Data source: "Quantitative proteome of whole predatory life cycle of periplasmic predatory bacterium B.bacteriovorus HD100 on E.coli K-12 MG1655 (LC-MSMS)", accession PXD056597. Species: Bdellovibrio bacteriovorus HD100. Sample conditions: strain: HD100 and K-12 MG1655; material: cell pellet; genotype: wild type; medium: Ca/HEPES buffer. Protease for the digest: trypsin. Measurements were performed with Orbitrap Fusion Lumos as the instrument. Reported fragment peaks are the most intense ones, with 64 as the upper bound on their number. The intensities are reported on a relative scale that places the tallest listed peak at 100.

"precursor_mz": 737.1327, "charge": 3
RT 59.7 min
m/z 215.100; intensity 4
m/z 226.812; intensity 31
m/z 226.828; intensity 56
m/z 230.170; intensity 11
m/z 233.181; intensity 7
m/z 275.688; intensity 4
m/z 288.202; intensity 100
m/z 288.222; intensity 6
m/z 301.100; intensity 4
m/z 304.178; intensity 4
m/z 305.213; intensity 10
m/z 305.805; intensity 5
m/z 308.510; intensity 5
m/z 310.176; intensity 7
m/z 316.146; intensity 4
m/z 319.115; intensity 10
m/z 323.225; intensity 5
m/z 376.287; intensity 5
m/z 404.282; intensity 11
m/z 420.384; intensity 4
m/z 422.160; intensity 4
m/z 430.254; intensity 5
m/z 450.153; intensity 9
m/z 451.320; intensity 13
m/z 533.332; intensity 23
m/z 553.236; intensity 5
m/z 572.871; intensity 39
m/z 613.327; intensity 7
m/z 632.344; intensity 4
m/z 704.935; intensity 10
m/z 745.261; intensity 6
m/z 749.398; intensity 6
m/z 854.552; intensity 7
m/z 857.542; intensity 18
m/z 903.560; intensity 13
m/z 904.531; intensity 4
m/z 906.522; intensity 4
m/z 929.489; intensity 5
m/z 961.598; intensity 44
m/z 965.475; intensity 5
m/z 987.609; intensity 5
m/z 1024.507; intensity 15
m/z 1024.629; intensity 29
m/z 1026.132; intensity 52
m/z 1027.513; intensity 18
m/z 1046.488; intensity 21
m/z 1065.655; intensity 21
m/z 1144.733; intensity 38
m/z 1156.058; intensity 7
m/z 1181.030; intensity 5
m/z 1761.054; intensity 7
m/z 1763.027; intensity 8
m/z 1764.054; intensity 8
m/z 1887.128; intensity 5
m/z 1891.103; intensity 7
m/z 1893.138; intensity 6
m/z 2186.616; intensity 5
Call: (tmtpro)-VGGK(tmtpro)DPIK(tmtpro)VDIR (90%)
Modifications: a TMTpro tag on the N-terminus, a TMTpro tag on K4 and a TMTpro tag on K8
Formula: C81[13C]21H176N20[15N]6O26
Calculated mass: 2208.3776 Da
Matched intensity: 42%
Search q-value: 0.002
Annotation: 288.202 is y(2); 305.213 is cleaved tag; 376.287 is a(1); 404.282 is b(1); 533.332 is b(5)^2; 572.871 is y(7)^2; 854.552 is b(8)^2; 857.542 is internal PIK(tmtpro)VD; 903.560 is y(11)^2; 961.598 is b(10)^2; 1065.655 is b(5); 1144.733 is y(7)